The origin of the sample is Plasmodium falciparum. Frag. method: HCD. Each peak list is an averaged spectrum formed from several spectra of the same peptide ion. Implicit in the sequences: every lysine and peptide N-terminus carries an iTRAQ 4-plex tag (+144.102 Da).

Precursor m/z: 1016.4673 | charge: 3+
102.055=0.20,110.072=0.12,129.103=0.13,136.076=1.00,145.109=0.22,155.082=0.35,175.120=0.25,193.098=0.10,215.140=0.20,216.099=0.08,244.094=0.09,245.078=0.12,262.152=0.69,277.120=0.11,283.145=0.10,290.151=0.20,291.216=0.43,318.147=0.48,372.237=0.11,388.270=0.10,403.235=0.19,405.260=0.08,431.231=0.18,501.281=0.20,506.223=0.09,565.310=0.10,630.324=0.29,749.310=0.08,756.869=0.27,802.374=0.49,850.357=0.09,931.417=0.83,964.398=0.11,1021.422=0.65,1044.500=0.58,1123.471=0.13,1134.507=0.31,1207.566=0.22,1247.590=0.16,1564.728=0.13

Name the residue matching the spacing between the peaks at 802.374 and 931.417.
A gap of 129.043 fits glutamate (E), residue mass 129.043.

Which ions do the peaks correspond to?
y(1) (175.12), y(2) (262.15), y(4) (506.22), y(6) (749.31), y(7) (850.36), y(8) (964.40), y(9) (1021.42), y(10) (1134.51), y(11) (1247.59), y(14) (1564.73), b(2) (372.24), b(3) (501.28), b(4) (630.32), b(6) (802.37), b(7) (931.42), b(8) (1044.50), b(9) (1207.57), internal-PG (155.08), internal-NT (216.10), internal-NE (244.09), internal-DE (245.08), internal-FE (277.12), internal-PGY (318.15), internal-PGYL (431.23), E immonium (102.06), Y immonium (136.08), whole tag (145.11)

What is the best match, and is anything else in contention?
* INEEGDELYFEPGYLIGNTNEEDSR	firm